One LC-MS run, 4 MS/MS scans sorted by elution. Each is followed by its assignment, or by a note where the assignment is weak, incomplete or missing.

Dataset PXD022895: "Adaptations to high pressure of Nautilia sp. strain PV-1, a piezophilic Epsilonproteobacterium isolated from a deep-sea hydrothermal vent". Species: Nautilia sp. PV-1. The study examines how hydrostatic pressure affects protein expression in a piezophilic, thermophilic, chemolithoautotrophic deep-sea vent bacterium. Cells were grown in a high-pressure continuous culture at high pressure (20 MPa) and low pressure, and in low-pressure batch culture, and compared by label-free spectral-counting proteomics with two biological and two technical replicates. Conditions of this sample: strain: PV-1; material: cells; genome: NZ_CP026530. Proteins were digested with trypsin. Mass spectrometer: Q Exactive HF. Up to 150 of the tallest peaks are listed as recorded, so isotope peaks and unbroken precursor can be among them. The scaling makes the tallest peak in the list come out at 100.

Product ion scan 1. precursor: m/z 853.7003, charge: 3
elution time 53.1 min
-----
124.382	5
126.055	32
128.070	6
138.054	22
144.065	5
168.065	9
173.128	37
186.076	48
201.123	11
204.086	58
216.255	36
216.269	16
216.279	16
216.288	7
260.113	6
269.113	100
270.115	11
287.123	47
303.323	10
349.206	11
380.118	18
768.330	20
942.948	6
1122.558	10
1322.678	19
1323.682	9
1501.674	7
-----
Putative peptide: none found

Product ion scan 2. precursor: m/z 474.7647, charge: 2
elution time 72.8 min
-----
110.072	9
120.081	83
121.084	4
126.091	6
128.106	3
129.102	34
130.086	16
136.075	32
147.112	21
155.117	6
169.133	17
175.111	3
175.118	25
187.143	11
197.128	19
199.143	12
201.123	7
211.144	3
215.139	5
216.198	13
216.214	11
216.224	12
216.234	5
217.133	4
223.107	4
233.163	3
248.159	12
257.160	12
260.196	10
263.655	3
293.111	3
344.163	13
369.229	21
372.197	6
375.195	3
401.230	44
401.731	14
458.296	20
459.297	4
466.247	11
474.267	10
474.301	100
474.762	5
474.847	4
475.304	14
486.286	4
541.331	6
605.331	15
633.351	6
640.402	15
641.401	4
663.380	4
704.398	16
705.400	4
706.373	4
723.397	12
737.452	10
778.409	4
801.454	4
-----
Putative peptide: FPVM(ox)PLTK
ID confidence: good, 95%
Fragment annotation:
  147.112 y1 +K
  248.159 y2 +T
  458.296 y4 +PL
  605.331 y5 +M(ox)
  704.398 y6 +V
  801.454 y7 +P
  401.230 y7++
  129.102 y1-H2O
  130.086 y1-NH3
  541.331 y5-CH4SO
  640.402 y6-CH4SO
  737.452 y7-CH4SO
  369.229 y7-CH4SO++
  217.133 a2
  466.247 precursor-NH3++
  474.762 precursor++
  344.163 internal PVM(ox)
  120.081 immonium F
  121.084 immonium F isotope
  401.731 y7++ isotope
  459.297 y4 isotope
  641.401 y6-CH4SO isotope
  705.400 y6 isotope

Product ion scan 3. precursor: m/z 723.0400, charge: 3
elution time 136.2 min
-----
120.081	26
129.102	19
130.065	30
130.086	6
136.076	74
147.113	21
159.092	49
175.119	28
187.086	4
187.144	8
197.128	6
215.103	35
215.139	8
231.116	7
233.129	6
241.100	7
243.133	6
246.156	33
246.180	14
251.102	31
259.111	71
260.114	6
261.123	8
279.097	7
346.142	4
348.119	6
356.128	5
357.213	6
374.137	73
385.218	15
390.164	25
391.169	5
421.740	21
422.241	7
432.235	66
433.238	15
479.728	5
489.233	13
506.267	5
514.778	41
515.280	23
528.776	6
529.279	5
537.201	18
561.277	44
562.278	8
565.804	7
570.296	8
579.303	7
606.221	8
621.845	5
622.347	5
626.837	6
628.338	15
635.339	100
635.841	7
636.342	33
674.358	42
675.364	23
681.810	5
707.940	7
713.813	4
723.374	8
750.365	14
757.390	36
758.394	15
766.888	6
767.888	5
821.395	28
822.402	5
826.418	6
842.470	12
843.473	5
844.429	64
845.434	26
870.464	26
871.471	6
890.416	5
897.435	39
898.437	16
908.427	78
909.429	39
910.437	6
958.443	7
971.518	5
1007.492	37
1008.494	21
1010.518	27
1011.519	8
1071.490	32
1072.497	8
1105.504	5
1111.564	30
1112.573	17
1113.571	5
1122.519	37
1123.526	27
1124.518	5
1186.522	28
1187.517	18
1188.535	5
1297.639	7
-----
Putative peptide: none found

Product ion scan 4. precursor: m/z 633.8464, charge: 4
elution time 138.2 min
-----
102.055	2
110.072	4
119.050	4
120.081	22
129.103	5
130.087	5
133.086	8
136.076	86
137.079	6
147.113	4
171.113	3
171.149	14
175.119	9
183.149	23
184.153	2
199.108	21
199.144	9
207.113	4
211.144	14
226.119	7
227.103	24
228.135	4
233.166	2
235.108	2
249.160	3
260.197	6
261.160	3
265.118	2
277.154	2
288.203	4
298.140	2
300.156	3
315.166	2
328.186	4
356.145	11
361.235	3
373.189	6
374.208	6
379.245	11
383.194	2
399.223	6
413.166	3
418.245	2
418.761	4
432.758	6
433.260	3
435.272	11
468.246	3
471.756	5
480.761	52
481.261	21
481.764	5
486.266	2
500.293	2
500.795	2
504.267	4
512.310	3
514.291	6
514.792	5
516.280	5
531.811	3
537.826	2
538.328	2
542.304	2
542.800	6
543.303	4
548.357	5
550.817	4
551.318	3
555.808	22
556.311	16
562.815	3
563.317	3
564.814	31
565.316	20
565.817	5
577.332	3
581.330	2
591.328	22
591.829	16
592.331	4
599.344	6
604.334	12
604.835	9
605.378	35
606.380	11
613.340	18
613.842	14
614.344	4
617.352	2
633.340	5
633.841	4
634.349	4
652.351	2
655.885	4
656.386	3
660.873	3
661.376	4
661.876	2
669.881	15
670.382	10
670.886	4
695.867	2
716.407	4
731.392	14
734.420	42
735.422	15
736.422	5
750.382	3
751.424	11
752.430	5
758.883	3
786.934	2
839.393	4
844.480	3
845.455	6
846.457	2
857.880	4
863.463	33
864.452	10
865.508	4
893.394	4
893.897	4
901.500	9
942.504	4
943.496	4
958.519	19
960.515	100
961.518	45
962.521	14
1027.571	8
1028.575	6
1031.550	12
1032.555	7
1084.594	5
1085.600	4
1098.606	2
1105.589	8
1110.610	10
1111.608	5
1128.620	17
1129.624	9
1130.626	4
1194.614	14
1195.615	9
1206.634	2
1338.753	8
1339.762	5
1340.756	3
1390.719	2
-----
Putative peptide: no peptide assigned